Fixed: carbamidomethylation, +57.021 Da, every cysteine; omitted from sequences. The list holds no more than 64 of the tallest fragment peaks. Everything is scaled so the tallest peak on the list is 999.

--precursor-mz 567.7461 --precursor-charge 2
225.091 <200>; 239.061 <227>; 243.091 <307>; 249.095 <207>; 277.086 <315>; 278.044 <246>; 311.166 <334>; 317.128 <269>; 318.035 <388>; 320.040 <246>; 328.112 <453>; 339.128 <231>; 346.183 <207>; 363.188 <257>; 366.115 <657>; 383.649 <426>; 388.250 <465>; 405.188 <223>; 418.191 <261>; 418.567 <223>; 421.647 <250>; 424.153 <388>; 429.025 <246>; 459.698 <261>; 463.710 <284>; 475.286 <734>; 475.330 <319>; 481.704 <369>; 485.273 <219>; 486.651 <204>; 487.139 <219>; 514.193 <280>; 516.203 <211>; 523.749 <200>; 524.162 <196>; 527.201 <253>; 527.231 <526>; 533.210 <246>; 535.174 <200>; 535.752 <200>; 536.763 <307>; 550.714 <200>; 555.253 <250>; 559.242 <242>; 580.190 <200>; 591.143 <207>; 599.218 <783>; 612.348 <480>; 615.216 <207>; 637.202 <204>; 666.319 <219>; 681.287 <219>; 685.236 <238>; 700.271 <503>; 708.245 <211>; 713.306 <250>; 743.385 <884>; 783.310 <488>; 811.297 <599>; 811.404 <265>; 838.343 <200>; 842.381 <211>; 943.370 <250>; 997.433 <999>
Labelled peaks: y(3)+ 388.250, y(4)+ 475.286, y(5)+ 612.348, y(6)+ 743.385, b(2)+ 277.086, y(6)-H2O++ 363.188, b(3)-CH4SO+ 328.112, b(7)-CH4SO+ 811.297, a(2)+ 249.095, p-CH4SO++ 535.752, p-NH3++ 559.242
Possible identities:
1. M[Oxidation]EDMHSQIK (prob. 99%)
Calculated mass: 1133.4845 Da; Precursor mass error: -6.1 ppm; Explained intensity: 24%; Bond coverage: 5 of 8; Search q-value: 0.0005; From protein: Apolipoprotein A-Ib (apoa1b, A0A8C9ZIM2); Protein positions: 68-76

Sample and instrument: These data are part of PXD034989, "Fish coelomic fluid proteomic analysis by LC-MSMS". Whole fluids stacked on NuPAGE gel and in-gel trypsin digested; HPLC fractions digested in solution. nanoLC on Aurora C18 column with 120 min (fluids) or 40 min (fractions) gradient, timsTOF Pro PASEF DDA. Protease: trypsin. Which instrument? timsTOF Pro.